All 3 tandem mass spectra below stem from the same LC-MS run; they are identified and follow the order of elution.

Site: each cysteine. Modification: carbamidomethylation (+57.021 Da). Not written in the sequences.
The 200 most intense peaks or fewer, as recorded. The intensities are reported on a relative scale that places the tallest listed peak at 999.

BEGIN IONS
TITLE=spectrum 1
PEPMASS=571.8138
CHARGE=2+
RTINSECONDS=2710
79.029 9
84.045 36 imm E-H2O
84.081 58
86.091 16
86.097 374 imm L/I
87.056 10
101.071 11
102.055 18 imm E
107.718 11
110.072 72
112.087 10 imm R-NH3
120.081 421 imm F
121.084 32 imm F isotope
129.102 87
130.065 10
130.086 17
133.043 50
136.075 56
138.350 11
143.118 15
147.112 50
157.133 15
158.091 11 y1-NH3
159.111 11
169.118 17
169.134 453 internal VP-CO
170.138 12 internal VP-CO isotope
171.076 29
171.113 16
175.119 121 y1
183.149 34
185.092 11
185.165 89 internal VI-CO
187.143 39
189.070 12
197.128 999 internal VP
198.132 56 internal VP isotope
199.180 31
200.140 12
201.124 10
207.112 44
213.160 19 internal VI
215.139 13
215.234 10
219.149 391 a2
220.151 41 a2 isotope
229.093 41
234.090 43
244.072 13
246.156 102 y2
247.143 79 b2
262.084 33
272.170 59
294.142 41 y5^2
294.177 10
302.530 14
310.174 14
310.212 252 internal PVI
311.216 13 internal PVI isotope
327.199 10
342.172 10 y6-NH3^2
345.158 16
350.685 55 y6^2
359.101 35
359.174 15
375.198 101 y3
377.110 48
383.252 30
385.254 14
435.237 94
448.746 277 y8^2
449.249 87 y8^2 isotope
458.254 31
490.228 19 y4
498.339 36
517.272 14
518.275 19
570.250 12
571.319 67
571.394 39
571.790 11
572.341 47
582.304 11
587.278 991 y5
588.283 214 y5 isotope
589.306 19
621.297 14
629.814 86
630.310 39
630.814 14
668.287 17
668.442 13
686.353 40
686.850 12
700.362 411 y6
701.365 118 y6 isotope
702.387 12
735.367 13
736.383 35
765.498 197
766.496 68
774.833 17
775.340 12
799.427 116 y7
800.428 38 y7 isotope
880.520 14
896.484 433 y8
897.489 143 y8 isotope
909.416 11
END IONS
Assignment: FVPVIPDEAR, 99%
Precursor error: -0.1 ppm

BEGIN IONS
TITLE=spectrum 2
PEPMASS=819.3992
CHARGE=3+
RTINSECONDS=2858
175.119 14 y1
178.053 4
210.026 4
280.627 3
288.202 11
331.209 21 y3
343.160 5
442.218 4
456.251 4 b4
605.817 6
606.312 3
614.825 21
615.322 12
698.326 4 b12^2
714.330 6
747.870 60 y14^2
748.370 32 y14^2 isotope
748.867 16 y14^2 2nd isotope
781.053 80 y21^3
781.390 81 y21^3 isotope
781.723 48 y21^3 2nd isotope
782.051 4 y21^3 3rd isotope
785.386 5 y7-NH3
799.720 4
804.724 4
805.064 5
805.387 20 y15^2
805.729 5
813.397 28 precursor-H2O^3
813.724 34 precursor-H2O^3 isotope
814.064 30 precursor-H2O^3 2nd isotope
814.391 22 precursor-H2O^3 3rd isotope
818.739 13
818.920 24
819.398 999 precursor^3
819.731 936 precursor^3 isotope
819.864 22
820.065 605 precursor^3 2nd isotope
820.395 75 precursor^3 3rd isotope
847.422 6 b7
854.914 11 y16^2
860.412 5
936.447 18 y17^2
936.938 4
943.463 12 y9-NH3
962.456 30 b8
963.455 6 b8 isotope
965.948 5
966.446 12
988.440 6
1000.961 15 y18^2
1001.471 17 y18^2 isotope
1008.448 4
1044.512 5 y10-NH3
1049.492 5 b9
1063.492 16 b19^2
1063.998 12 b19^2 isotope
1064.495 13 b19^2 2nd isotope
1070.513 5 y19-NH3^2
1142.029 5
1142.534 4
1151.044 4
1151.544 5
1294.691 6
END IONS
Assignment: DALREYVDSFQATSAGREEVGR, 90%
Precursor error: +1.2 ppm

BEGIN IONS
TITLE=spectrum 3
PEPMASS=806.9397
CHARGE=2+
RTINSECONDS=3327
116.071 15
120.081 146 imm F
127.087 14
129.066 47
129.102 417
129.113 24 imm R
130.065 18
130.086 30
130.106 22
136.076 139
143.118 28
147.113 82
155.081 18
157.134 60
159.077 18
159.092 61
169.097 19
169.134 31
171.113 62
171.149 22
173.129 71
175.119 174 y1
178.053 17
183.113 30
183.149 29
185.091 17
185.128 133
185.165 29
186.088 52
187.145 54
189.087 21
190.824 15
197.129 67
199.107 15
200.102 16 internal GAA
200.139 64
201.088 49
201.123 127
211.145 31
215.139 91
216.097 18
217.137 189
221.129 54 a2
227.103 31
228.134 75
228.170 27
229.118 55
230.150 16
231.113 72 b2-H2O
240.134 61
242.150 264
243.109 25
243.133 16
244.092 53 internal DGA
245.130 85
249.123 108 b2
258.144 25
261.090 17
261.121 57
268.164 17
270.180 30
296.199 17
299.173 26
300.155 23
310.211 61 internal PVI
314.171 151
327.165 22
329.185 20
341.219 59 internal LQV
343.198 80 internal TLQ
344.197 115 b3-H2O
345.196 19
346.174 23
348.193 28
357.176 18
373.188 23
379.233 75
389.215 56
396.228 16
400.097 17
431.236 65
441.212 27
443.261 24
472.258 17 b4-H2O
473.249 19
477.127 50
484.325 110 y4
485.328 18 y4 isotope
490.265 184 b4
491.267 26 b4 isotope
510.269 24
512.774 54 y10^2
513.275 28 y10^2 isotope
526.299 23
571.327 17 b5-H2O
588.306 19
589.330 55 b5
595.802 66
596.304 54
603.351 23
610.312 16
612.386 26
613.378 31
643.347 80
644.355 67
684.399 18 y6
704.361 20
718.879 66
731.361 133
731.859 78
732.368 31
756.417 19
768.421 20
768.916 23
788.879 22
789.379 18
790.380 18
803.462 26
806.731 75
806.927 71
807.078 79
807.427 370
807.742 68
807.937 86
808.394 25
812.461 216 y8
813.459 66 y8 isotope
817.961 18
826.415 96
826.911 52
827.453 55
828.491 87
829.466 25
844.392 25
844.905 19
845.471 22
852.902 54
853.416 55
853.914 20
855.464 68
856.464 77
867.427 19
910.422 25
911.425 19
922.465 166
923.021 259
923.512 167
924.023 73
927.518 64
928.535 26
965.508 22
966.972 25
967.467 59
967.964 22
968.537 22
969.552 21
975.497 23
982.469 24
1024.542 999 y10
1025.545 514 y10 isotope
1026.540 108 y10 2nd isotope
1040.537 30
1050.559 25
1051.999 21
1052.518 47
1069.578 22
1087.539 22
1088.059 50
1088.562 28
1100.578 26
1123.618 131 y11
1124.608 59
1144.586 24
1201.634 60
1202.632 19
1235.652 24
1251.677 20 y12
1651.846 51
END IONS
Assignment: FTLQVPDGAAEPVIR, 99%
Precursor error: +1.7 ppm

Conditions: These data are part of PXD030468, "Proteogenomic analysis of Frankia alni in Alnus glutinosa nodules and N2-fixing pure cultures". The sample under study is from Frankia alni. Proteogenomic comparison of the nitrogen-fixing actinobacterium Frankia alni in symbiosis (Alnus glutinosa root nodules, 21 days after inoculation) with nitrogen-replete pure cultures grown on propionate and ammonium. Proteins were quantified by spectral counting to find those more or less abundant in nodules. Conditions of this sample: strain: ACN14a. The peptides result from digestion with trypsin. MS/MS acquired on Q Exactive HF.